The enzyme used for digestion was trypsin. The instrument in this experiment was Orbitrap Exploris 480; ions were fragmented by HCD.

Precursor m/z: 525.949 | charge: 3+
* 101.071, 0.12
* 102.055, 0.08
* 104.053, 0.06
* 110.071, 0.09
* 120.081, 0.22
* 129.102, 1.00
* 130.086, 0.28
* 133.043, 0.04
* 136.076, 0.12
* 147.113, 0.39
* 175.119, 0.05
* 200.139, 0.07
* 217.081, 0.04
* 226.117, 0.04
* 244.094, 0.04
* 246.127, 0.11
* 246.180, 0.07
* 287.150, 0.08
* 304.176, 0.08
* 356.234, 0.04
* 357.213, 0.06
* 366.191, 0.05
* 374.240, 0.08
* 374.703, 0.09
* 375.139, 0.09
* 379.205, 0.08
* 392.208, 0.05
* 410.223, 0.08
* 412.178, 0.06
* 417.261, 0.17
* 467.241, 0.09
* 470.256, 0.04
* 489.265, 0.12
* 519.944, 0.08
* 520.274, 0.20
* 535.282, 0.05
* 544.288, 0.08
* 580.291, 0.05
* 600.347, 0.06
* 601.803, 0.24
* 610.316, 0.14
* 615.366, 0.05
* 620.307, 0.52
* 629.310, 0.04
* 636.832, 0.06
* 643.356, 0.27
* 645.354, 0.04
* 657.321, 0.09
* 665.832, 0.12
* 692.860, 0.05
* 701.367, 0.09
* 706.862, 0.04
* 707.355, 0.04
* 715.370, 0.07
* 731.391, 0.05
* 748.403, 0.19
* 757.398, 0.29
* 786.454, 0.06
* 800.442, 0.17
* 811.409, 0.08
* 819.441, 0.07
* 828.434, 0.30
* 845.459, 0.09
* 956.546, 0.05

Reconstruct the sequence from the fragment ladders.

Precursor (3+) at m/z 525.949: neutral mass 1574.825 Da.

Start at 19.018 (water plus a proton) and follow the y series from the C-terminus:
y1 147.113: +128.095 = K
y2 246.180: +99.067 = V
y3 374.240: +128.060 = Q
y4 489.265: +115.025 = D
y5 620.307: +131.042 = M
y6 748.403: +128.096 = K
y7 819.441: +71.038 = A
Remainder from the last y ion to MH+: 756.39 = a stretch that the mass alone does not identify

b series, read from the N-terminus, beginning at a proton (1.007):
b2 304.176: +303.169 = a gap that could be F + R
b3 417.261: +113.085 = L/I
b5 643.356: +226.095 = a gap that could be E + P
b6 757.398: +114.042 = N
b7 828.434: +71.036 = A

Result: [303.169 Da]L[226.095 Da]NAKMDQVK, incomplete where a mass is shown. Leu and Ile weigh the same, so both are written L.

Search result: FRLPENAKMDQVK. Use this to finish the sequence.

- FR: calculated 303.170, observed 303.169
- PE: calculated 226.095, observed 226.095
Peptide mass: 1574.824 Da (calculated).

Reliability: 99%
Matched peaks:
| m/z | ion |
|---|---|
| 101.071 | imm Q |
| 102.055 | imm E |
| 104.053 | imm M |
| 120.081 | imm F |
| 129.102 | y_1-H2O |
| 130.086 | y_1-NH3 |
| 147.113 | y_1 |
| 200.139 | internal AK |
| 244.094 | internal EN |
| 246.180 | y_2 |
| 287.150 | b_2-NH3 |
| 304.176 | b_2 |
| 357.213 | y_3-NH3 |
| 366.191 | y_6-NH3++ |
| 374.240 | y_3 |
| 374.703 | y_6++ |
| 379.205 | b_6++ |
| 410.223 | y_7++ |
| 417.261 | b_3 |
| 467.241 | y_8++ |
| 470.256 | b_8-NH3++ |
| 489.265 | y_4 |
| 519.944 | p-H2O+++ |
| 520.274 | p-NH3+++ |
| 535.282 | b_9-H2O++ |
| 544.288 | b_9++ |
| 580.291 | y_10++ |
| 601.803 | b_10++ |
| 620.307 | y_5 |
| 636.832 | y_11++ |
| 643.356 | b_5 |
| 657.321 | b_11-NH3++ |
| 665.832 | b_11++ |
| 715.370 | b_12++ |
| 748.403 | y_6 |
| 757.398 | b_6 |
| 800.442 | a_7 |
| 811.409 | b_7-NH3 |
| 819.441 | y_7 |
| 828.434 | b_7 |